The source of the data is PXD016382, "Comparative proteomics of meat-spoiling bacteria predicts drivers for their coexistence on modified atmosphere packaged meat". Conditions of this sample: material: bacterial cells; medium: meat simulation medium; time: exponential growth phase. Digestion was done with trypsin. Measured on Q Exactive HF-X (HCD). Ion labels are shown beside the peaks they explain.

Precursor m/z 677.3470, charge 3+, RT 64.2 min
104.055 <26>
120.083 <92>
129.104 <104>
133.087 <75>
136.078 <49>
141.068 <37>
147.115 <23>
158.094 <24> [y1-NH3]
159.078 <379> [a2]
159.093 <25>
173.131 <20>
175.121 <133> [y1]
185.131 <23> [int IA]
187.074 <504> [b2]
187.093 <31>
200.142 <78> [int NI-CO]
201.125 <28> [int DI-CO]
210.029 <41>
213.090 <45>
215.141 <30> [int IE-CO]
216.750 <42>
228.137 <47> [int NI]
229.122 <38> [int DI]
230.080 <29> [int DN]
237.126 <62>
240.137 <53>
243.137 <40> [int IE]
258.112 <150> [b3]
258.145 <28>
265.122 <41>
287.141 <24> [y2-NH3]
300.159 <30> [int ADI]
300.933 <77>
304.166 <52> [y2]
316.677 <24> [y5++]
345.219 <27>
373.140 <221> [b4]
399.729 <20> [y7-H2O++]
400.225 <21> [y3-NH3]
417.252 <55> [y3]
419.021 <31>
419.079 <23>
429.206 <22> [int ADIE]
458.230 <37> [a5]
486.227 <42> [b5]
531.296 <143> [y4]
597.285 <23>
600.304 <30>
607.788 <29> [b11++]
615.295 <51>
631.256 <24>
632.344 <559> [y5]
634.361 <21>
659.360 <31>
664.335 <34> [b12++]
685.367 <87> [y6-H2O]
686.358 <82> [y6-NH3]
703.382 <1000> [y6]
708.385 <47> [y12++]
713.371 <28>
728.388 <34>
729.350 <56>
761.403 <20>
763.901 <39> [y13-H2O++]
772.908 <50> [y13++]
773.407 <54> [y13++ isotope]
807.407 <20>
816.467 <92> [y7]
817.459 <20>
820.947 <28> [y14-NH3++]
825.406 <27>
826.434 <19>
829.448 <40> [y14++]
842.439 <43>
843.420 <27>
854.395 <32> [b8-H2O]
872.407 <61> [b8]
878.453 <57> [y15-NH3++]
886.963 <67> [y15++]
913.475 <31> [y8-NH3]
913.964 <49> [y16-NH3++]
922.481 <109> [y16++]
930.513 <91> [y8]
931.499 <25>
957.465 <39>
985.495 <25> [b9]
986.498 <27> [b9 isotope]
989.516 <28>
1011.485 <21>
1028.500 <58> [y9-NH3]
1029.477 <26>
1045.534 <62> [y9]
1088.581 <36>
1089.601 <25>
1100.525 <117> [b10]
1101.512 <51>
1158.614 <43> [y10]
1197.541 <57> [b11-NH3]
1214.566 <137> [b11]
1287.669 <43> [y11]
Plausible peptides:
1. DAADIEKELDNIATNLER (near certain, 99%)
Modifications: none | Molecular formula: C84H140N24O34 | Calculated monoisotopic mass: 2028.9964 Da | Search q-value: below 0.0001 | Stretches of unproven order: D1-A2